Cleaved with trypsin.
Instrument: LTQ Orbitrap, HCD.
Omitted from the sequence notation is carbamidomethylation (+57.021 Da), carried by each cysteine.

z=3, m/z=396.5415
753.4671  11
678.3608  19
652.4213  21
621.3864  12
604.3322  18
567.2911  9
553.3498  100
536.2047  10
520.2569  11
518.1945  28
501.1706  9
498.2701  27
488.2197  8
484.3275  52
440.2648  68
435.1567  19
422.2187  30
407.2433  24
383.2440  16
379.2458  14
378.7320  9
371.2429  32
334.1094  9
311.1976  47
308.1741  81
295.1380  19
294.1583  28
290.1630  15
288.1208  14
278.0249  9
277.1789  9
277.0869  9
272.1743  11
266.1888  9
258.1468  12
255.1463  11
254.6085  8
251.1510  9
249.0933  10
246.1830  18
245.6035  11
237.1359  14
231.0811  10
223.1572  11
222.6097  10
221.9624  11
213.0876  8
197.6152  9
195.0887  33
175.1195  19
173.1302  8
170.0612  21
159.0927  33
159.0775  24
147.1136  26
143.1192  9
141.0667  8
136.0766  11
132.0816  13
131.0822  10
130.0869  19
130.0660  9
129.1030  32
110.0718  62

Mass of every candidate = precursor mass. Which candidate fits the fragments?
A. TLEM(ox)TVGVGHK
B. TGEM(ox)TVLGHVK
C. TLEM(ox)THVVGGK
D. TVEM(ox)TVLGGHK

B fits best.

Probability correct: 99%
Fragment ions: [(110.0718, "H immonium"), (129.1030, "y1-H2O"), (130.0869, "y1-NH3"), (131.0822, "a2"), (141.0667, "b2-H2O"), (147.1136, "y1"), (159.0775, "b2"), (246.1830, "y2"), (277.1789, "y5²⁺"), (288.1208, "b3"), (294.1583, "internal-GHV"), (308.1741, "internal-LGH"), (334.1094, "internal-GEM(ox)"), (383.2440, "y3"), (407.2433, "internal-VLGH"), (435.1567, "b4"), (440.2648, "y4"), (518.1945, "b5-H2O"), (536.2047, "b5"), (553.3498, "y5"), (652.4213, "y6"), (753.4671, "y7")]